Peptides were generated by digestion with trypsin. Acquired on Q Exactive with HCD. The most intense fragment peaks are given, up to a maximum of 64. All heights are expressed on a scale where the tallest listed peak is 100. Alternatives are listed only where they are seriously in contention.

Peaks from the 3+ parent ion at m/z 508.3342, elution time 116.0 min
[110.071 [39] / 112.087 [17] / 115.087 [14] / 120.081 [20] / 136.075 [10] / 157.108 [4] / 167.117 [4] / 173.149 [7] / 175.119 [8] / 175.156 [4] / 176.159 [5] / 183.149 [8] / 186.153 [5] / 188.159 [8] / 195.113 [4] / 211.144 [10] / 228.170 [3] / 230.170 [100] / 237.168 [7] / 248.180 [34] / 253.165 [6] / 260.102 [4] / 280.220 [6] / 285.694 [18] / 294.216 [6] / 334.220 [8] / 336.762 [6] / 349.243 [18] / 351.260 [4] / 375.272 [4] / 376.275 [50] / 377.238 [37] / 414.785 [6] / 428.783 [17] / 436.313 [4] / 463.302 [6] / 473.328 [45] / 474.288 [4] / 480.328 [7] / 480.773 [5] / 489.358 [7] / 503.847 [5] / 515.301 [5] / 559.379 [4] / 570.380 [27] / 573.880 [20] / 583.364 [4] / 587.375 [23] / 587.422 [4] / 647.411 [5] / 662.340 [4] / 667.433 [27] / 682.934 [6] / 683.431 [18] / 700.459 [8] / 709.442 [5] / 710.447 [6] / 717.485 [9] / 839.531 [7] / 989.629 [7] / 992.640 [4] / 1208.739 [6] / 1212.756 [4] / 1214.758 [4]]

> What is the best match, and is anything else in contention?
(+229.16)-FPLLRPPPK(+229.16), 99%

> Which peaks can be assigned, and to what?
y1 = 376.275, y2 = 473.328, y2++ = 237.168, y3 = 570.380, y3++ = 285.694, y4 = 667.433, y4++ = 334.220, y8++ = 573.880, b1 = 377.238, b2 = 474.288, b3 = 587.375, b4 = 700.459, b5++ = 428.783, b5-NH3 = 839.531, a1 = 349.243, a3 = 559.379, int PP-CO = 167.117, int PL-CO = 183.149, int PP = 195.113, int PL = 211.144, int PLLR = 480.328, immonium R-NH3 = 112.087, immonium F = 120.081, whole tag = 230.170

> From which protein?
Isoleucine--tRNA ligase, mitochondrial (Iars2, Q8BIJ6), residues 273 to 281.

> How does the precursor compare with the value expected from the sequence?
Against the calculated m/z of 508.3340, the error is +0.4 ppm.

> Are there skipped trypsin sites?
None present.